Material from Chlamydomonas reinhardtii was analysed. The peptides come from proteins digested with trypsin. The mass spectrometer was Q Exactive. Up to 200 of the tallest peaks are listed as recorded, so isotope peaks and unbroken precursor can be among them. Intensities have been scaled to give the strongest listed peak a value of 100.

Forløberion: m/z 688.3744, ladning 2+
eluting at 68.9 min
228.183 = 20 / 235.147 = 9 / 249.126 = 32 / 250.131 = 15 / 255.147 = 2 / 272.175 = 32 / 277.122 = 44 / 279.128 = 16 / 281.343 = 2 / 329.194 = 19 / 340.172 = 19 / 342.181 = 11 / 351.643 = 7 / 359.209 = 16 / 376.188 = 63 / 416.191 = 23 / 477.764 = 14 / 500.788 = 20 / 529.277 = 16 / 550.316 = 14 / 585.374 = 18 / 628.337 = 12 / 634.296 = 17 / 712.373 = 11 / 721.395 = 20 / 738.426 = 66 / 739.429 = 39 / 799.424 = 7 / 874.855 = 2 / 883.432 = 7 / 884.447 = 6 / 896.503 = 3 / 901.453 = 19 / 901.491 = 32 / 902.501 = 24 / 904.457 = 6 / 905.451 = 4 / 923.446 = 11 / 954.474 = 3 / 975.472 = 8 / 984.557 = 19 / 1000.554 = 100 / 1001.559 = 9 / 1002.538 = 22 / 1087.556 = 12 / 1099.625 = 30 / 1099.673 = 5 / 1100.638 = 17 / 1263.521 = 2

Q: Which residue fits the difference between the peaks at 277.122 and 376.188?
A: Between the peaks lies a gap of 99.066, matching valine (V), for which the residue mass is 99.068.

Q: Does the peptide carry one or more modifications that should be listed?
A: Affirmative: oxidation on H6.

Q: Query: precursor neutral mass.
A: Neutral mass = 2 × (m/z − 1.00728) = 1374.734 Da.

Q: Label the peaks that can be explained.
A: a2 at 249.126, y2-NH3 at 255.147, y2 at 272.175, b2 at 277.122, y3-NH3 at 342.181, y3 at 359.209, b3 at 376.188, internal-VYH[+15.9949] at 416.191, y8^2+ at 500.788, internal-VYH[+15.9949]L at 529.277, y9^2+ at 550.316, y5 at 585.374, y6-NH3 at 721.395, y6 at 738.426, y6 isotope at 739.429, y7-NH3 at 884.447, y7 at 901.491, y7 isotope at 902.501, b7 at 904.457, y8 at 1000.554, y8 isotope at 1001.559, y9 at 1099.625, y9 isotope at 1100.638

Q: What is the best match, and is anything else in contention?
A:
* FEVVYH[+15.9949]LLSPR | strong, 90%

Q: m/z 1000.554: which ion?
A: The ion observed at m/z 1000.554 is y8. It represents the last 8 residues (VYHLLSPR), charge 1+.

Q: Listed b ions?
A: b2, b3 and b7.

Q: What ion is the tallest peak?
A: The ion observed at m/z 1000.554 is y8. It represents the last 8 residues (VYHLLSPR), charge 1+.